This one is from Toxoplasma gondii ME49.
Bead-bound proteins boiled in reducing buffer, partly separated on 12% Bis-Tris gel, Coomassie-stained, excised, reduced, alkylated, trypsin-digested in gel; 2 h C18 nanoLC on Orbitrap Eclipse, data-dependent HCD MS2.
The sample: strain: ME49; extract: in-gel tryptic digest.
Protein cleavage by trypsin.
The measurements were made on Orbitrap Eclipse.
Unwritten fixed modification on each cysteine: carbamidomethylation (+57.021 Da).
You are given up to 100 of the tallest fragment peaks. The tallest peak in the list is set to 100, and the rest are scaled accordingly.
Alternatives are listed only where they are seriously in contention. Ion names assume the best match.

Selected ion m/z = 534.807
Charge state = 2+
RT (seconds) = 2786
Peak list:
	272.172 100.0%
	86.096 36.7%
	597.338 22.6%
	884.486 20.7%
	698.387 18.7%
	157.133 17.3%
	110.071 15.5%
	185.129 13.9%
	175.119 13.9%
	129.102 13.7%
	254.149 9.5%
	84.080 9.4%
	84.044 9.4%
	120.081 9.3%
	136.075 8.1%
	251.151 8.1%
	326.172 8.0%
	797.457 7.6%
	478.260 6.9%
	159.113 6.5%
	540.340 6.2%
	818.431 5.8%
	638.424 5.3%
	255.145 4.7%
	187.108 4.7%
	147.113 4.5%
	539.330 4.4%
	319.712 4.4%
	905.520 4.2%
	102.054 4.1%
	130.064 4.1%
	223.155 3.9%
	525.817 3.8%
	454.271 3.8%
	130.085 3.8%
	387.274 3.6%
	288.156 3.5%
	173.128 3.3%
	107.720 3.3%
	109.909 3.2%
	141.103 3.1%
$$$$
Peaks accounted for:
86.10,imm. L/I
157.13,a2
159.11,internal-SV-CO
175.12,y1
185.13,b2
187.11,internal-SV
254.15,b3-H2O
255.15,y2-NH3
272.17,y2
288.16,internal-SVT
326.17,internal-PLD
454.27,b5-H2O
478.26,y9++
597.34,y5
698.39,y6
797.46,y7
884.49,y8
Likeliest peptide: LASVTPLDPR
P(correct): 0.99
Runners-up: none close
Modifications: none | Chemical formula: C47H81N13O15 | Explained intensity: 67% | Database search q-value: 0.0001 | From protein: DEP domain-containing protein (TGME49_277790, S8G1F7) | Taxon: Toxoplasma gondii | Precursor neutral mass: 1067.599 Da | Residues whose order the peaks leave open: P6-D8